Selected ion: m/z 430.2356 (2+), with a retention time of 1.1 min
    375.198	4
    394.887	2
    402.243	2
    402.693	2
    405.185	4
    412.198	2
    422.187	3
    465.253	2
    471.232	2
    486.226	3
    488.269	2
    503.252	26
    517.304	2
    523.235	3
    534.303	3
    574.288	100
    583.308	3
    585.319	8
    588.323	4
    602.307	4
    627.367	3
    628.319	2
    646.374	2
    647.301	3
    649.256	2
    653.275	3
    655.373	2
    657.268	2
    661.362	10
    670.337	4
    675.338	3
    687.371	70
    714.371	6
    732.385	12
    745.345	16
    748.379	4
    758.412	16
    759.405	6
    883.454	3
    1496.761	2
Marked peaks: y3 375.198, y4 503.252, y5 574.288, y6 687.371, y7 758.412, y4-NH3 486.226
Top hit: TAIAQEAR (almost certain, 99%)
Monoisotopic mass: 858.4559 Da; Bond coverage: 5 of 7; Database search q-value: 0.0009; From protein: ATP synthase subunit 4 (PDIGIT_LOCUS2311, A0A9W4U6J1); Taxon: Periconia digitata

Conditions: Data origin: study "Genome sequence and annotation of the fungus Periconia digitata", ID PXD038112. Organism: Periconia digitata. Sample details: strain: Y3 (CNCM I-4278); material: mycelium. Protein cleavage by trypsin. Measurements were performed with timsTOF Pro as the instrument.